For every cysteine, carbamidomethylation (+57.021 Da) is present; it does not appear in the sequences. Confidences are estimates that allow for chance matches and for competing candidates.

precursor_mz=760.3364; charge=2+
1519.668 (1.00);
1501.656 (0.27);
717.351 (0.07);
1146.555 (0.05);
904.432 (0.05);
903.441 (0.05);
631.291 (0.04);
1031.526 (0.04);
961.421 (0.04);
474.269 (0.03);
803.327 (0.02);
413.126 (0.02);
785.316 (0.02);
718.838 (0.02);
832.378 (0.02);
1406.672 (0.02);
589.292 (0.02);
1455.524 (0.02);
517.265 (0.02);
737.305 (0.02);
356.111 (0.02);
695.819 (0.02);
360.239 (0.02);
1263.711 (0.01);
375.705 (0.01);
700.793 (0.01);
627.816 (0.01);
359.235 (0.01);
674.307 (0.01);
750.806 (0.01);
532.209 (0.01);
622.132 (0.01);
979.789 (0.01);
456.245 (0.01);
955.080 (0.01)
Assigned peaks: y_3 359.235, y_4 474.269, y_5 589.292, y_6 717.351, y_7 903.441, y_8 1031.526, y_9 1146.555, y_10²⁺ 631.291, y_11²⁺ 695.819, b_6 803.327, b_3-H2O 356.111, b_6-H2O 785.316, parent 1519.668
Possible identities: {"EEDDKWQDDLAR": 0.99}
PTMs: none; Formula: C63H94N18O26; Theoretical neutral mass: 1518.6587 Da; Cleavages seen: 9 of 11; Protein's organism: Homo sapiens; Measured neutral mass: 1518.658 Da

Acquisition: Sample from Homo sapiens. The study examines how metabolic syndrome relates to restenosis after stenting in peripheral arterial disease, profiling the proteome and lysine 2-hydroxyisobutyrylation (Khib) in human femoral artery tissue. Whole-proteome and Khib-modified peptide analyses were performed on restenotic vessels from patients with and without metabolic syndrome. Tissue ground in liquid nitrogen, lysed in Triton X-100 buffer with protease inhibitors, acetone precipitated, trypsin digested, reduced and alkylated, desalted on Strata X SPE; Khib peptide enrichment for the modification analysis; timsTOF Pro LC-MS/MS. Cleaved with trypsin. Run on timsTOF Pro. Note that fragments of known charge are reported as if singly charged.